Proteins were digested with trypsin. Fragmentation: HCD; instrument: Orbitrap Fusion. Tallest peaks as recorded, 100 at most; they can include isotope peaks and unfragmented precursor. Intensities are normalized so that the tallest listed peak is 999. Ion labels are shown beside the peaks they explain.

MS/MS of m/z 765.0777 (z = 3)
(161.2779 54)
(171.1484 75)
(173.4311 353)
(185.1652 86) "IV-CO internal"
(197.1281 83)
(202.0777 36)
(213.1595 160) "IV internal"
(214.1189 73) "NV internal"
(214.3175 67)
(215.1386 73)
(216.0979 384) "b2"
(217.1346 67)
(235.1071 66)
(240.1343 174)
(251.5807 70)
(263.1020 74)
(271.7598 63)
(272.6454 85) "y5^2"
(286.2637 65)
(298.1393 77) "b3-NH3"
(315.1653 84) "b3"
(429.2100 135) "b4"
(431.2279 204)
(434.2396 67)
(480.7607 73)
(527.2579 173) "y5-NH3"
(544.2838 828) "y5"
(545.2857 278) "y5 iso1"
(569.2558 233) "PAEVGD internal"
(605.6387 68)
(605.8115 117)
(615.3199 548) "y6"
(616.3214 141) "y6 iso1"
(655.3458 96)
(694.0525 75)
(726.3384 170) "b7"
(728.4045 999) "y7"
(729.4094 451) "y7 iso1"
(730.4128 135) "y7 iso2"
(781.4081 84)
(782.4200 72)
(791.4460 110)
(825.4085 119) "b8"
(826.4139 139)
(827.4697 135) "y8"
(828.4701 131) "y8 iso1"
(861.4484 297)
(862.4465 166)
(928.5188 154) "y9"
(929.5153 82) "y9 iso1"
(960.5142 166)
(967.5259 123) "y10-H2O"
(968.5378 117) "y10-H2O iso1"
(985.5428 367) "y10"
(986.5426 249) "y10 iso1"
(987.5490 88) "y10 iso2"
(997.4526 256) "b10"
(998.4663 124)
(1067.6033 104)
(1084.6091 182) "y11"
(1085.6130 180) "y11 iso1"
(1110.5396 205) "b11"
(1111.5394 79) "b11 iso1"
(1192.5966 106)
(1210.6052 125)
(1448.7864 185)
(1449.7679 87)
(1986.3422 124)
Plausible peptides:
- TNVNPAEVGDIVVGTVLAPGSQR [99%]
Elemental formula: C98H165N29O34
Monoisotopic mass: 2292.2074 Da
Intensity explained: 66%
Bonds covered: 14 of 22
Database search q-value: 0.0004
Precursor neutral mass: 2292.211 Da